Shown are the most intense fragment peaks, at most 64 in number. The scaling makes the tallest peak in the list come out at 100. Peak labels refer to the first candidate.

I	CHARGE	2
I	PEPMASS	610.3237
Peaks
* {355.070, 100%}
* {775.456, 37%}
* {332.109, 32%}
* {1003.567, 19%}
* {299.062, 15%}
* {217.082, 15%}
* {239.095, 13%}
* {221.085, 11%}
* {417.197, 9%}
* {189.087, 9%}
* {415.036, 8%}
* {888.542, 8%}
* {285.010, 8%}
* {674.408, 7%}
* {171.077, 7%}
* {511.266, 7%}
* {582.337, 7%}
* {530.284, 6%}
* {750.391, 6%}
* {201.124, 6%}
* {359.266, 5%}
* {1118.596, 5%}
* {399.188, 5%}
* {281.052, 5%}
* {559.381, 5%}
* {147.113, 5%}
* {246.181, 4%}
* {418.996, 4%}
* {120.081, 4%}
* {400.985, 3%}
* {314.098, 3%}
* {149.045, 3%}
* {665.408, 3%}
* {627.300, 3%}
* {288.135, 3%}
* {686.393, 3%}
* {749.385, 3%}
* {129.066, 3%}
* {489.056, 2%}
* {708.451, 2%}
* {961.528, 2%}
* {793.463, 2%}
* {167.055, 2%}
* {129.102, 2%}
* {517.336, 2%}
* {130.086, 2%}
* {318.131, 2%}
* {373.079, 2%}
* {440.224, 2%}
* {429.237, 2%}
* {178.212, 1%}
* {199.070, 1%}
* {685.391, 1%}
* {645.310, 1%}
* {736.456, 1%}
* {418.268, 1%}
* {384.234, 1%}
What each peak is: {"147.113": "y1", "246.181": "y2", "359.266": "y3", "559.381": "y5", "674.408": "y6", "775.456": "y7", "888.542": "y8", "1003.567": "y9", "1118.596": "y10", "217.082": "b2", "332.109": "b3", "129.102": "y1-H2O", "130.086": "y1-NH3", "199.070": "b2-H2O", "314.098": "b3-H2O", "189.087": "a2", "318.131": "int TDT", "417.197": "int TDTV", "429.237": "int DTVI"}
Peptide candidates: {"TDDITDTVIVK": "99%"}
Mods: none
Elemental formula: C52H90N12O21
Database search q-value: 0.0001
Organism: Trichoplusia ni
Observed mass: 1218.633 Da
Order not shown by the fragments: T7-V8

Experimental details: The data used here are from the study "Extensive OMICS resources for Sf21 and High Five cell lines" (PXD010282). The study covers Spodoptera frugiperda and Trichoplusia ni. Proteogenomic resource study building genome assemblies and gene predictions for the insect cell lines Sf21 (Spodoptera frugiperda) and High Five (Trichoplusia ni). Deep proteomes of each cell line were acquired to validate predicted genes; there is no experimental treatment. Sample conditions: strain: High Five; material: cells; extract: tryptic peptides, high pH reversed-phase prefractionated; method: MaxQuant Andromeda peak list, HCD FTMS. The protease used was trypsin. Fragments with a clear isotope pattern were recalculated as singly charged ions.